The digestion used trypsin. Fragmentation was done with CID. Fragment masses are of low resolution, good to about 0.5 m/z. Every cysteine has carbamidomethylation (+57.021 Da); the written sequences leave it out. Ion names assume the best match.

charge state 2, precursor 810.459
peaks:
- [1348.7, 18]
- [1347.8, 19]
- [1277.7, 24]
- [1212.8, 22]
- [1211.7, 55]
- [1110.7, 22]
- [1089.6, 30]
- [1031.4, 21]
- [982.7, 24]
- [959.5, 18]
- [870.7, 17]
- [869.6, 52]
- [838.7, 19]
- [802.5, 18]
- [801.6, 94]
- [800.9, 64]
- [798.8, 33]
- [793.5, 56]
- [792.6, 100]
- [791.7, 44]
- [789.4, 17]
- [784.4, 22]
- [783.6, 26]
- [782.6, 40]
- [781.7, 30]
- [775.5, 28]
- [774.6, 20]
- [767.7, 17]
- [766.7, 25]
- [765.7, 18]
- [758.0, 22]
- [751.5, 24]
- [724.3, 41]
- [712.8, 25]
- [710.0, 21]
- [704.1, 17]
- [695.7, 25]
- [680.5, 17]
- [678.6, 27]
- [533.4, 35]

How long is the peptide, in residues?
15 residues in total.

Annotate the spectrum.
y6 = 695.7, y7 +S = 782.6, y8 +S = 869.6, y9 +I = 982.7, y10 +Q = 1110.7, y11 +T = 1211.7, y13^2 +LV = 712.8, b7 = 751.5, b8 +S = 838.7, b12 = 1277.7, precursor-H2O^2 = 801.6, y7 isotope = 783.6, y8 isotope = 870.7, y11 isotope = 1212.8

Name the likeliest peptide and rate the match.
PVLVTQISSTNHPVK
ID confidence: near certain, 99%

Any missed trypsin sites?
Zero missed sites.

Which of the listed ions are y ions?
y6, y7, y8, y9, y10, y11 and y13.

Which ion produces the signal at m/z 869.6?
That's y8 at m/z 869.6, in other words the last 8 residues (SSTNHPVK), charge 1+.

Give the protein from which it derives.
Plexin domain-containing protein 2 (PLXDC2, Q6UX71), residues 263 to 277.